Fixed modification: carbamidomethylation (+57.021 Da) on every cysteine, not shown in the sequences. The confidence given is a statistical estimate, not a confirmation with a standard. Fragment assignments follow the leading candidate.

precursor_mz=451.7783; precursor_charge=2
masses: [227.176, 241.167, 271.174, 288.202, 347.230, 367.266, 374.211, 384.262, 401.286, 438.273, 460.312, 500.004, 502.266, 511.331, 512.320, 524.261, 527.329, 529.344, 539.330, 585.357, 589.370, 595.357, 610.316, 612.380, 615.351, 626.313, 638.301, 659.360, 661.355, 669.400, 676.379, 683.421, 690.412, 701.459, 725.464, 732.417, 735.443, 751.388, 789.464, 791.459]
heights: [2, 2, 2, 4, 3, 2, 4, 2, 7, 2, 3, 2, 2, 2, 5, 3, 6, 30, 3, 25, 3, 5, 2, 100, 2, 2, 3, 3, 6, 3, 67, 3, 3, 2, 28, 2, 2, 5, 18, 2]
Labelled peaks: y2 (288.202); y3 (401.286); y4 (529.344); y5 (676.379); y6 (789.464); b2 (227.176); b3 (374.211); b4 (502.266); b5 (615.351); y2-NH3 (271.174); y3-NH3 (384.262); y4-H2O (511.331); y4-NH3 (512.320); y5-CH4SO (612.380); y6-CH4SO (725.464); b4-CH4SO (438.273)
Candidates:
- LIM(+15.99)QLLR: 99%
Modified residues: oxidation on M3
Formula: C40H75N11O10S
Share of listed intensity explained: 75%
Cleavages seen: 5 of 6
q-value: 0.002
Measured neutral mass: 901.542 Da
Specificity: one end was not made by the enzyme
Residues the ladder does not order: L6-R7

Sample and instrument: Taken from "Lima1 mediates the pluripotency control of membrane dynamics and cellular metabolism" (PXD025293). Origin (species): Mus musculus. The sample: treatment: proximity-dependent biotinylation of Lima1 interactors; extract: anti-biotin antibody enrichment of biotinylated peptides. Proteolysis: trypsin. Acquisition was done on timsTOF Pro. These are deconvoluted peaks, so an ion of higher charge, the precursor included, can appear at its 1+ m/z.